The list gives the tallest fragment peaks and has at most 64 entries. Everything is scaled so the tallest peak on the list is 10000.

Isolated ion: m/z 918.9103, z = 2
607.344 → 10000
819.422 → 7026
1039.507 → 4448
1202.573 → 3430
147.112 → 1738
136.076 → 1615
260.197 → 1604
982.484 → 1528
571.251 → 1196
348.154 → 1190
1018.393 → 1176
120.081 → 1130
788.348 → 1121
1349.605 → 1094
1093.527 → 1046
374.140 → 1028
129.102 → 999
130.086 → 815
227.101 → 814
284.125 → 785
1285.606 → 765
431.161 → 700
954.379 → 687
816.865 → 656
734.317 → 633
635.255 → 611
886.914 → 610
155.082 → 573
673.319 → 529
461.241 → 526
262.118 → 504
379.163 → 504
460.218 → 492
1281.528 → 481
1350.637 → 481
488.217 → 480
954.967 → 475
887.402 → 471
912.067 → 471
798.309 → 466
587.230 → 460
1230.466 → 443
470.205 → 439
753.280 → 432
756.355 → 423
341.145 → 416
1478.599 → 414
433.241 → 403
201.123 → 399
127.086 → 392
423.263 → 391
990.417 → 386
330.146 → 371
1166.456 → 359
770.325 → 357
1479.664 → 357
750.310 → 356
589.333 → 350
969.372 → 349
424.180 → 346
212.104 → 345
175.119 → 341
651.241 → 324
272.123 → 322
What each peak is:
ion	m/z
y1+	147.112
y2+	260.197
y3+	423.263
y5+	607.344
y7+	819.422
y8+	982.484
y9+	1039.507
y10+	1202.573
y11+	1349.605
y13++	788.348
y14++	816.865
b3+	262.118
b5+	488.217
b6+	635.255
b7+	798.309
b9+	1018.393
b11+	1230.466
y1-H2O+	129.102
y1-NH3+	130.086
y5-H2O+	589.333
y11-CH4SO+	1285.606
y13-CH4SO++	756.355
b5-H2O+	470.205
b6-CH4SO+	571.251
b7-CH4SO+	734.317
a5+	460.218
p-CH4SO++	886.914
int. GP-CO	127.086
int. GP	155.082
int. GGP	212.104
int. PE	227.101
int. GPE	284.125
int. PSY-H2O	330.146
int. GGPE	341.145
int. PSY	348.154
int. PEM[+15.9949]	374.140
int. GPEM[+15.9949]	431.161
int. PSYL	461.241
int. PDPSYL	673.319
imm(F)	120.081
imm(Y)	136.076
Putative peptide: FGGPEM[+15.9949]YGYPDPSYLK, 0.99
Modified residues: oxidation on M6
Elemental formula: C86H117N17O26S
Monoisotopic mass: 1835.8076 Da
Share of listed intensity explained: 84%
Protein match: E3 ubiquitin-protein ligase DTX3L (DTX3L, Q8TDB6)
Position in protein: 713-728
Taxon: Homo sapiens

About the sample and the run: Material from Homo sapiens was analysed. Protein cleavage by trypsin. Fragmentation = HCD.